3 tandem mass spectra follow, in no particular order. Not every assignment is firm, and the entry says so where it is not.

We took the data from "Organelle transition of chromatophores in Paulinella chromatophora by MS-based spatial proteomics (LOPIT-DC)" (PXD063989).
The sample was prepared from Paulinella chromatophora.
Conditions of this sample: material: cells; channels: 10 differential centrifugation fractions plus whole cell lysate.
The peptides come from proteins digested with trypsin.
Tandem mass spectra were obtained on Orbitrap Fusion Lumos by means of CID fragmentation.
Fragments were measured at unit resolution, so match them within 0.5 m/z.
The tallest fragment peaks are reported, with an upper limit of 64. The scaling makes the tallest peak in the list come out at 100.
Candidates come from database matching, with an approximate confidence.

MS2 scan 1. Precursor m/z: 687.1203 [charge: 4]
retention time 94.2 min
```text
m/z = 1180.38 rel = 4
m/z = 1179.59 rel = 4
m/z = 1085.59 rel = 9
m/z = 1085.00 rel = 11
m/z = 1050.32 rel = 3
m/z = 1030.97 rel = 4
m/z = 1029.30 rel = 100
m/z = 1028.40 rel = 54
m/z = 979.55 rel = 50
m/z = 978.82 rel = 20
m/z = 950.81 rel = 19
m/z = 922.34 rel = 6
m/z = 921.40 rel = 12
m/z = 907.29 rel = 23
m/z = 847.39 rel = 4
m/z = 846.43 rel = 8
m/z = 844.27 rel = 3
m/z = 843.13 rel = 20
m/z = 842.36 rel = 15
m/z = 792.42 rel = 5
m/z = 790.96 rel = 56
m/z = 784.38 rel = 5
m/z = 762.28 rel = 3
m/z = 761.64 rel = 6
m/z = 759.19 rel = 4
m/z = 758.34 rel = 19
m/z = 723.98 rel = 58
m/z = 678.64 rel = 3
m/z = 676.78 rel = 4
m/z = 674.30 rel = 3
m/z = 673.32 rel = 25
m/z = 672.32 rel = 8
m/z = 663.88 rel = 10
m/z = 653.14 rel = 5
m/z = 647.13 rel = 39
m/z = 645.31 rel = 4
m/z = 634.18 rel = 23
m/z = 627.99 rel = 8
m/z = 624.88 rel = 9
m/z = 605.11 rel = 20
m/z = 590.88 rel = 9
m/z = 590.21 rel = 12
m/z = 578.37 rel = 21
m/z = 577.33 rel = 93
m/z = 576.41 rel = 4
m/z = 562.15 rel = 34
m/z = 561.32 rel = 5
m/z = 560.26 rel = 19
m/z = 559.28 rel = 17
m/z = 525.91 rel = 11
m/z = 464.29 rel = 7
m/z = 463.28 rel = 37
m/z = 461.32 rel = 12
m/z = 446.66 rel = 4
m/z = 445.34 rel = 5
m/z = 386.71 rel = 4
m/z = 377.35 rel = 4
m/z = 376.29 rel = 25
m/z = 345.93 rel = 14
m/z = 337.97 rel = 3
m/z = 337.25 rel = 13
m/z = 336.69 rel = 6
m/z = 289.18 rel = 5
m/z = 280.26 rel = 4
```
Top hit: (tmt)-EGNDLYEEFK(tmt)ESGVINSK(tmt) - 0.99
What each peak is: 577.33 y3; 1028.40 b14^2; 463.28 y2; 673.32 y4-17; 376.29 y1; 907.29 b11^2; 578.37 y3 isotope; 978.82 b13^2; 950.81 b12^2; 758.34 b5; 559.28 y3-18; 842.36 b10^2; 345.93 y4^2; 921.40 b6; 590.21 b8^2; 461.32 b6^2; 525.91 b7^2; 1085.00 b15^2; 663.88 b9^2; 846.43 y6; 672.32 y4-18; 464.29 y2 isotope; 922.34 b6 isotope; 445.34 y2-18; 289.18 y3^2; 377.35 y1 isotope; 1179.59 b8; 645.31 b4; 847.39 y6 isotope; 759.19 b5 isotope; 674.30 y4-17 isotope; 1050.32 b7

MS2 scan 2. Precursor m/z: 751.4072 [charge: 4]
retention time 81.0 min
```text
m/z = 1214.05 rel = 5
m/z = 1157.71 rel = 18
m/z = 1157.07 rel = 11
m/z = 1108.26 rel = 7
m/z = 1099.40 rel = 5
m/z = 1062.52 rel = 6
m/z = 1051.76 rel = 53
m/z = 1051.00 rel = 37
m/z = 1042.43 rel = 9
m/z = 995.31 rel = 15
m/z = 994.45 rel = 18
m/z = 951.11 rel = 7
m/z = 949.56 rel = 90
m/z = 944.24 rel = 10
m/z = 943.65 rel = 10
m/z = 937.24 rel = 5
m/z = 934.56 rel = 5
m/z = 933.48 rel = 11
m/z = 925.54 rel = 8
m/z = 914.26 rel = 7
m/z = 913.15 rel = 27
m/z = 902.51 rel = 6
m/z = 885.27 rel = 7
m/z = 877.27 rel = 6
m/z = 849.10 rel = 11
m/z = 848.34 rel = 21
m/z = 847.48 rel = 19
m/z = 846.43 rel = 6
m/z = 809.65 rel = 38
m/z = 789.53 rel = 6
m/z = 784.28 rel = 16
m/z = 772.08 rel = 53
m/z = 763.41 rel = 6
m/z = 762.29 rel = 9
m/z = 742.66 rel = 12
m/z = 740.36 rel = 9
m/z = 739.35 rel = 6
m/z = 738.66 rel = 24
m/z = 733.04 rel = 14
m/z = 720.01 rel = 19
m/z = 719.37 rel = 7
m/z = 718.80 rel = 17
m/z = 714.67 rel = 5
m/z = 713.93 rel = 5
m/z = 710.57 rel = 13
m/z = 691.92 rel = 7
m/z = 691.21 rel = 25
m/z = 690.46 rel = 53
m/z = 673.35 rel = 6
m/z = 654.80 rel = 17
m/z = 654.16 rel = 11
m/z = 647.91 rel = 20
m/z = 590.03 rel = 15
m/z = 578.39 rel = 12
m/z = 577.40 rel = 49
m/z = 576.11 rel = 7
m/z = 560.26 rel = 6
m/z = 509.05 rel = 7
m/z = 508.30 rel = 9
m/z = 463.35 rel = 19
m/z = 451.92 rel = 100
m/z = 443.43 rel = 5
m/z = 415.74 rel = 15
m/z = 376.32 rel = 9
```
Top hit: (tmt)-TREGNDLYEEFK(tmt)ESGVINSK(tmt) - 0.99
What each peak is: 451.92 b6^2; 690.46 y4; 772.08 b16^3; 577.40 y3; 809.65 b17^3; 1051.00 y14^2; 913.15 y12^2; 848.34 y11^2; 647.91 b12^3; 463.35 y2; 720.01 b14^3; 994.45 y13^2; 718.80 b10^2; 784.28 y10^2; 590.03 b8^2; 578.39 y3 isotope; 933.48 y7; 376.32 y1; 508.30 b7^2; 846.43 y6; 902.51 b6; 789.53 y5; 1062.52 y8; 934.56 y7 isotope

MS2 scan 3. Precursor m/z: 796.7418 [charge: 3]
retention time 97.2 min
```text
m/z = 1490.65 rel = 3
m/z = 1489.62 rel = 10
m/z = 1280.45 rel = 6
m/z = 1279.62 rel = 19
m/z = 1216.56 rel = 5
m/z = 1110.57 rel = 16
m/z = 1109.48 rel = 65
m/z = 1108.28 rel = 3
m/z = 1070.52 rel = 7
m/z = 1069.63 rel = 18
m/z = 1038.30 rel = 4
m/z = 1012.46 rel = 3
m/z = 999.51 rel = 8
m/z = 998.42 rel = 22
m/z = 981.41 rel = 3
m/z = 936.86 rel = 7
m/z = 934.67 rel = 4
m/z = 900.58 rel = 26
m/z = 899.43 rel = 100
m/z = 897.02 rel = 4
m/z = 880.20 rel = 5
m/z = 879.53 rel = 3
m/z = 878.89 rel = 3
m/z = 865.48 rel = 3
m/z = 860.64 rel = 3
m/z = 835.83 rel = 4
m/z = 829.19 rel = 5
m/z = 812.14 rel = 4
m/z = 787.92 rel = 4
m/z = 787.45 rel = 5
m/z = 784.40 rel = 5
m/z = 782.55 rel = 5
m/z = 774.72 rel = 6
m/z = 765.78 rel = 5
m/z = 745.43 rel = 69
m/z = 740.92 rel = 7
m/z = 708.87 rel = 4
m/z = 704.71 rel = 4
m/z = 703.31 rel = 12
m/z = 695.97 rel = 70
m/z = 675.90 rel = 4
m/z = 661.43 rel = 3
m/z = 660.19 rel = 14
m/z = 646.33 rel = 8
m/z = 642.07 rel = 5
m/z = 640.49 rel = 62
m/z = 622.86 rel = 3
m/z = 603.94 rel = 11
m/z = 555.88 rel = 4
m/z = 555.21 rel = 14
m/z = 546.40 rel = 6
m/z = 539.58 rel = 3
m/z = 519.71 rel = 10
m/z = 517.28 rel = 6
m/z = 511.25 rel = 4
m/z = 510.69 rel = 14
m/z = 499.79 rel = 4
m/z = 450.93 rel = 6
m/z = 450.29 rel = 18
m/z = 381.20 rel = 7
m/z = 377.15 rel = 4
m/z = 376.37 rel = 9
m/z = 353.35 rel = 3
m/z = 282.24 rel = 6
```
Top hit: (tmt)-GM(ox)EAMDTGAPIAVPVGEATLGR - 0.65; or (tmt)-GMEAM(ox)DTGAPIAVPVGEATLGR - 0.35
What each peak is (first sequence): 899.43 y9; 695.97 b12^2; 745.43 b13^2; 1109.48 b9; 640.49 y13^2; 900.58 y9 isotope; 998.42 y10; 1279.62 y13; 450.29 y9^2; 1069.63 y11; 1110.57 b9 isotope; 660.19 b11^2; 555.21 b9^2; 703.31 y7; 603.94 b10^2; 519.71 b8^2; 1489.62 b13; 999.51 y10 isotope; 646.33 y6; 1070.52 y11 isotope; 517.28 y5; 1280.45 y13 isotope; 784.40 y8-18; 880.20 b6; 675.90 y14^2; 1038.30 b8; 499.79 y10^2; 1490.65 b13 isotope; 981.41 b7